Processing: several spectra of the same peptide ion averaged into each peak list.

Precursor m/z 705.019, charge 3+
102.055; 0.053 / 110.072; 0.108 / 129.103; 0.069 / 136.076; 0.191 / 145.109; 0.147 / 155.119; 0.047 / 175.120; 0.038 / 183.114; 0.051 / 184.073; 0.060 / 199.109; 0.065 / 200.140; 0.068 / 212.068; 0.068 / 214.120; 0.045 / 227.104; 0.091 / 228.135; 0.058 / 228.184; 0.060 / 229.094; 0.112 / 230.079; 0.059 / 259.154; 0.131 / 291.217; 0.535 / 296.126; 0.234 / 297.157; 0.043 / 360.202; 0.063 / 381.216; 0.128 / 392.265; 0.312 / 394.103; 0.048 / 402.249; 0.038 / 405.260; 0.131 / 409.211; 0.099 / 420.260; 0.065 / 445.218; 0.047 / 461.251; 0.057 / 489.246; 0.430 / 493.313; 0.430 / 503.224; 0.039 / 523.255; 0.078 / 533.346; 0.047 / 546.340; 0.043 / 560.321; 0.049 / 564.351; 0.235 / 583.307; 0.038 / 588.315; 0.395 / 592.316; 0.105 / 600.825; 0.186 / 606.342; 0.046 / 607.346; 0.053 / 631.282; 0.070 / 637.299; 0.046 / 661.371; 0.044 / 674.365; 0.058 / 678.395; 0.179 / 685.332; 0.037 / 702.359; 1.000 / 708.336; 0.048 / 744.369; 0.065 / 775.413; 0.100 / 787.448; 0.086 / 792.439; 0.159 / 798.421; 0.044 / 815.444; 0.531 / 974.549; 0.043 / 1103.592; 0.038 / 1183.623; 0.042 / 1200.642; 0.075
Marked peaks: 702.359 = b5; 291.217 = y1; 815.444 = b6; 489.246 = b3; 493.313 = y3; 588.315 = b4; 392.265 = y2; 564.351 = y4; 600.825 = y10-H3PO4^2+; 678.395 = y5; 792.439 = y6; 145.109 = whole tag; 259.154 = b1; 229.094 = NN internal; 775.413 = y6-NH3; 227.104 = PE internal; 787.448 = a6; 1200.642 = y10-H3PO4; 200.140 = NL-CO internal; 199.109 = PE-CO internal; 360.202 = b2; 674.365 = a5; 228.135 = NL internal; 461.251 = a3; 102.055 = immonium E; 560.321 = a4; 394.103 = PES[+79.9663] internal; 214.120 = VN internal; 661.371 = y5-NH3; 798.421 = b6-NH3; 546.340 = y4-H2O; 974.549 = y8-H3PO4; 1103.592 = y9-H3PO4; 685.332 = b5-NH3
Candidates:
1. [+144.1021]-NTEVNLPES[+79.9663]LNNATTK[+144.1021] (99%)
Chemical formula: C80[13C]6H146N23[15N]2O34P
Cleavages seen: 12 of 15
Residues whose order the peaks leave open: P7-L10

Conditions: Taxon: Plasmodium falciparum. Fragmented using HCD.